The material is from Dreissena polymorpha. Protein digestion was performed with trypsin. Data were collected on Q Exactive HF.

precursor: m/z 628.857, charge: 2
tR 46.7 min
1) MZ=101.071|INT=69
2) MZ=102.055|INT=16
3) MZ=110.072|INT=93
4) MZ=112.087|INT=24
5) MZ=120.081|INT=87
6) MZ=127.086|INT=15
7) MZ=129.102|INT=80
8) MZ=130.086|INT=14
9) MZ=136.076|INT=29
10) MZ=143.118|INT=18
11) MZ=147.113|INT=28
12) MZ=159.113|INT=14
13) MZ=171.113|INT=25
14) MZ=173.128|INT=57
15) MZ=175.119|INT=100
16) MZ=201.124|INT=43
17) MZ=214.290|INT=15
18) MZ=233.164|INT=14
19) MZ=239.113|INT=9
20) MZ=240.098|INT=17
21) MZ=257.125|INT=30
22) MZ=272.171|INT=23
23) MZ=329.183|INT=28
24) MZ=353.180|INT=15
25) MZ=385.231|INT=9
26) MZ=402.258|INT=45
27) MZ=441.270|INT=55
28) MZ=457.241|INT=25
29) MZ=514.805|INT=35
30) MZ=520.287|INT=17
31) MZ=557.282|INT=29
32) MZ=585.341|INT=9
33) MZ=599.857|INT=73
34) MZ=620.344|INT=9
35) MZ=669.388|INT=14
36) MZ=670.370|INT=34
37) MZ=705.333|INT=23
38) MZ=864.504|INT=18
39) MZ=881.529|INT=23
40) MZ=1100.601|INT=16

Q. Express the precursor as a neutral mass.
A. A neutral mass of 1255.699 Da follows from (m/z − 1.00728) × 2.

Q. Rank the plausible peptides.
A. SLQQILGDARR
Match confidence: very high

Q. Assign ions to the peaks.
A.
101.071	Imm-Q
112.087	Imm-R-NH3
173.128	a2
175.119	y1
201.124	b2
329.183	b3
385.231	y3-NH3
402.258	y3
457.241	b4
520.287	y9-NH3++
557.282	y5-NH3
585.341	y10++
620.344	precursor-NH3++
670.370	y6-NH3

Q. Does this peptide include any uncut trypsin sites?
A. Cleavage did not occur after R10; the total is 1.

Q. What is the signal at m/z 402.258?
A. m/z 402.258 is labelled y3, which refers to the last 3 residues (ARR), charge 1+.

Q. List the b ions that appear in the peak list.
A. b2, b3 and b4.

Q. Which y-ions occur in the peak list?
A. y1, y3 and y10.